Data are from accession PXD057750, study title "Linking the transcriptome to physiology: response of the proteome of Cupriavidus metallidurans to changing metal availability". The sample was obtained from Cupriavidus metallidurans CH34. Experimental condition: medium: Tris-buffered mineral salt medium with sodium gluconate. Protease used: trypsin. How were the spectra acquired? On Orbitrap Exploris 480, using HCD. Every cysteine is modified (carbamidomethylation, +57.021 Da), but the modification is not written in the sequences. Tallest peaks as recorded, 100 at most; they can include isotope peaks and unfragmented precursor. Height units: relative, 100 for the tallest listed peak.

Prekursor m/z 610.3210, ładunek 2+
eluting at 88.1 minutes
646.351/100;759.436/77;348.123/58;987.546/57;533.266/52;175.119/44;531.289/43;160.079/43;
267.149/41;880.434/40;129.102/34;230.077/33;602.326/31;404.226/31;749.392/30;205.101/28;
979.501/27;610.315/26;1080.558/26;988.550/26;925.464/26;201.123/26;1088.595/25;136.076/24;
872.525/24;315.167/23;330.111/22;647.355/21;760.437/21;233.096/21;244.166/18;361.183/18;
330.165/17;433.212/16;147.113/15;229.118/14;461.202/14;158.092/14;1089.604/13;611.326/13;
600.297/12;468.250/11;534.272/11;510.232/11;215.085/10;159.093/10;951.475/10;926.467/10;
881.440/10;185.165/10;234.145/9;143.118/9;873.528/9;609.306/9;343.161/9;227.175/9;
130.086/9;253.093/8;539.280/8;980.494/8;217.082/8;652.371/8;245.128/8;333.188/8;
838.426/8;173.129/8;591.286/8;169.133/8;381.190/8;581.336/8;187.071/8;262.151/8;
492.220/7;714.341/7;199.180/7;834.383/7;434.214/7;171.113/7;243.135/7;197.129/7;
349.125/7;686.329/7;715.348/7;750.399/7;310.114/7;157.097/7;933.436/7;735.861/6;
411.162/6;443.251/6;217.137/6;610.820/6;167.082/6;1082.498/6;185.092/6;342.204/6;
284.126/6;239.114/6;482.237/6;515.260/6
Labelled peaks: 175.119 (y1); 262.151 (y2); 333.188 (y3); 404.226 (y4); 533.266 (y5); 646.351 (y6); 759.436 (y7); 872.525 (y8); 987.546 (y9); 1088.595 (y10); 233.096 (b2); 348.123 (b3); 461.202 (b4); 158.092 (y1-NH3); 245.128 (y2-NH3); 515.260 (y5-H2O); 315.167 (y6-NH3 2+); 215.085 (b2-H2O); 330.111 (b3-H2O); 205.101 (a2); 433.212 (a4); 199.180 (int(LL-CO)); 201.123 (int(DL-CO)); 217.082 (int(TD)); 227.175 (int(LL)); 229.118 (int(DL)); 243.135 (int(LE)); 330.165 (int(TDL)); 342.204 (int(DLL)); 443.251 (int(TDLL)); 349.125 (b3 isotope); 434.214 (a4 isotope); 534.272 (y5 isotope); 647.355 (y6 isotope); 760.437 (y7 isotope); 873.528 (y8 isotope); 988.550 (y9 isotope); 1089.604 (y10 isotope)
Sequence: MTDLLLEAASR
Match confidence: very strong, 99%
PTMs: none
Chemical formula: C51H90N14O18S
Precursor error: -0.3 ppm
Share of listed intensity explained: 51%
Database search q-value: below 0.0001
Protein's organism: Cupriavidus metallidurans
Stretches of unproven order: none
Likely interfering peptide: GGDIVGDHTVMFAGIGER (3+, m/z 610.97): 230.077 (b3); 343.161 (b4); 361.183 (y3); 531.289 (y5); 602.326 (y6); 749.392 (y7); 880.434 (y8); 979.501 (y9); 1080.558 (y10); 1082.498 (b11)